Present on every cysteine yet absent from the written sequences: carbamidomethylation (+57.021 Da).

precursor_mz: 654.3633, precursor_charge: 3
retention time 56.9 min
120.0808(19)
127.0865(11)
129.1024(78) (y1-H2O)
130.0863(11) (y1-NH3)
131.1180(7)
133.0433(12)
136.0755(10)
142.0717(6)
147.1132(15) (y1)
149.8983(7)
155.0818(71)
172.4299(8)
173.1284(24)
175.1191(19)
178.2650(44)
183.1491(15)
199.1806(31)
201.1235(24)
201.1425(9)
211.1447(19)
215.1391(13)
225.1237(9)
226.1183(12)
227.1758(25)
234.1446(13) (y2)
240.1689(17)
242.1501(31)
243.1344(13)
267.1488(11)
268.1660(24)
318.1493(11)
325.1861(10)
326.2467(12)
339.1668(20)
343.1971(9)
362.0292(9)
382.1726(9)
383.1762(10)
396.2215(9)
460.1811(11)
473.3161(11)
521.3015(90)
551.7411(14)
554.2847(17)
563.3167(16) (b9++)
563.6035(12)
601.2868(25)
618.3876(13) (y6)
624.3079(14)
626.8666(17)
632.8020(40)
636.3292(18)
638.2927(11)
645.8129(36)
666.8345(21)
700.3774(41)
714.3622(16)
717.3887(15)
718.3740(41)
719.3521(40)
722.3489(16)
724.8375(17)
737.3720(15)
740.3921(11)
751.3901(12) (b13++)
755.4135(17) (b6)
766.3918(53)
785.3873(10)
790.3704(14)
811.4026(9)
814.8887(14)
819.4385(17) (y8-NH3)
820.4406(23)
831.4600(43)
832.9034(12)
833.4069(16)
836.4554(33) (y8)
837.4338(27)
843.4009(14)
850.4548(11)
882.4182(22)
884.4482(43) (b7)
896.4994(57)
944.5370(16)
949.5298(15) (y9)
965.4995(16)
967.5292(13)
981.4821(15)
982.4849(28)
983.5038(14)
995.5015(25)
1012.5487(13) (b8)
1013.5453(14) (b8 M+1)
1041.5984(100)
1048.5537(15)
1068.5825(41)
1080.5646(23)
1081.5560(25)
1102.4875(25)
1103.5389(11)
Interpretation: INRIEEEKISMASLLSK (prob. 0.90)
Precursor error: +0.9 ppm
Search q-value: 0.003
Protein: Solute carrier family 12, member 1 (Slc12a1, A2AQ50)
Location: 940-956
Observed mass: 1960.068 Da

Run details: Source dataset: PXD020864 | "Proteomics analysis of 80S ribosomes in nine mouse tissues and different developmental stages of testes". Source organism: Mus musculus. The sample: material: kidney; time: adult; extract: 80S ribosome (monosome) proteins. The enzyme used for digestion was trypsin. These are HCD spectra acquired on Orbitrap Fusion Lumos.